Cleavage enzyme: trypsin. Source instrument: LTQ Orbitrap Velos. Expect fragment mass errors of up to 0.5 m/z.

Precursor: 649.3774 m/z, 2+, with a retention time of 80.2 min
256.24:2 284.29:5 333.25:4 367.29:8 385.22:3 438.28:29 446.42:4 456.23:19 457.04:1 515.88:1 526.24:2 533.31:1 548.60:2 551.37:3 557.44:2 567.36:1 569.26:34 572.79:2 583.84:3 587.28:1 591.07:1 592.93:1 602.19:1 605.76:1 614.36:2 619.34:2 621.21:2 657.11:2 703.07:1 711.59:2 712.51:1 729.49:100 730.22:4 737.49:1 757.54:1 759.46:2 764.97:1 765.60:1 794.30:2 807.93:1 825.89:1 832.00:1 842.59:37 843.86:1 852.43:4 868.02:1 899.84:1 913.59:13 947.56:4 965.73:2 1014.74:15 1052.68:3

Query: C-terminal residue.
R, that is, arginine.

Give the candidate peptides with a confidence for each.
[Acetyl]-AAVTALPVSLSAR
Assignment confidence: confident, 99%

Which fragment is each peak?
ion	m/z
b3	284.29
y3	333.25
b4-H2O	367.29
b4	385.22
b5-H2O	438.28
y4	446.42
b5	456.23
b5 isotope	457.04
b6-H2O	551.37
b6	569.26
y7-H2O	711.59
y7	729.49
y8	842.59
b9	852.43
y9	913.59
b10-H2O	947.56
b10	965.73
y10	1014.74
b11	1052.68

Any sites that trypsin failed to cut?
Count: 0.

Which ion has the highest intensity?
The peak at m/z 729.49 is y7: the last 7 residues (PVSLSAR), charge 1+.